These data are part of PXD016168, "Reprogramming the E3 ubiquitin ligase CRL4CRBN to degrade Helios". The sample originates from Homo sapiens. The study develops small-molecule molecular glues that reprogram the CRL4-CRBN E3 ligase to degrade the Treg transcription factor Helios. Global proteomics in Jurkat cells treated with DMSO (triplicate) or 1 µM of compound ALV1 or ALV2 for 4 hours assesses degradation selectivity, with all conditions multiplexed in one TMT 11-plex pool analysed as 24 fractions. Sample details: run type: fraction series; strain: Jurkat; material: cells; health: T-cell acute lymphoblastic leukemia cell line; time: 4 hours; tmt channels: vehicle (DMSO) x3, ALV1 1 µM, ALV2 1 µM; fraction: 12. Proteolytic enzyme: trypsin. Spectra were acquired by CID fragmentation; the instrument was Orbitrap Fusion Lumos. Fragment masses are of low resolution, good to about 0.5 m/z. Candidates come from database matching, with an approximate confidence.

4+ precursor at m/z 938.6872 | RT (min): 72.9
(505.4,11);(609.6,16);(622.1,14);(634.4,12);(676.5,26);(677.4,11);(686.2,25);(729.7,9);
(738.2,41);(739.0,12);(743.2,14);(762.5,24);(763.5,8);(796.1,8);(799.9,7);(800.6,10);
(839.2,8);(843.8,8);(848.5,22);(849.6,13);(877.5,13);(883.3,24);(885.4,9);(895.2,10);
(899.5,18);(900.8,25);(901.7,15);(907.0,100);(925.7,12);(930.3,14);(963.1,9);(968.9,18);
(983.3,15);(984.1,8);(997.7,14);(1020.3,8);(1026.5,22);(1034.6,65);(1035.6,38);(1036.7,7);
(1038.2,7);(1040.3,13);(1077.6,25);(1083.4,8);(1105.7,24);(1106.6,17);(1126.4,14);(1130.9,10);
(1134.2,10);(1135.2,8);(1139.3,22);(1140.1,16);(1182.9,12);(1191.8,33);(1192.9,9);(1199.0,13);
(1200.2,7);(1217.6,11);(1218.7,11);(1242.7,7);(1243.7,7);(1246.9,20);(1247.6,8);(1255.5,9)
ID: [TMT6plex]-AFLDGDADAHQNNSTSSNSDSGIGNFHQEEK[TMT6plex] selected as M+1 (prob. 20%); [TMT6plex]-AFLDGDADAHQNNSTSSN[Deamidated]SDSGIGNFHQEEK[TMT6plex] (prob. 15%); [TMT6plex]-AFLDGDADAHQN[Deamidated]NSTSSNSDSGIGNFHQEEK[TMT6plex] (prob. 15%); [TMT6plex]-AFLDGDADAHQNNSTSSNSDSGIGN[Deamidated]FHQEEK[TMT6plex] (prob. 15%); anything else (prob. 35%)
Measured neutral mass: 3750.720 Da (M+1 peak)
Peak annotations, assuming the first: 505.4 [y2], 634.4 [y3], 762.5 [y4], 899.5 [y5], 1217.6 [y8], 738.2 [y11(2+)], 839.2 [y13(2+)], 983.3 [y16(2+)], 1134.2 [y19(2+)], 1255.5 [y21(2+)], 676.5 [b4], 848.5 [b6], 1034.6 [b8], 1105.7 [b9], 1242.7 [b10], 622.1 [b10(2+)], 743.2 [b12(2+)], 799.9 [b13(2+)], 1038.2 [b18(2+)], 1139.3 [b20(2+)], 677.4 [b4+i], 763.5 [y4+i], 849.6 [b6+i], 1035.6 [b8+i], 1106.6 [b9+i], 1218.7 [y8+i], 1243.7 [b10+i]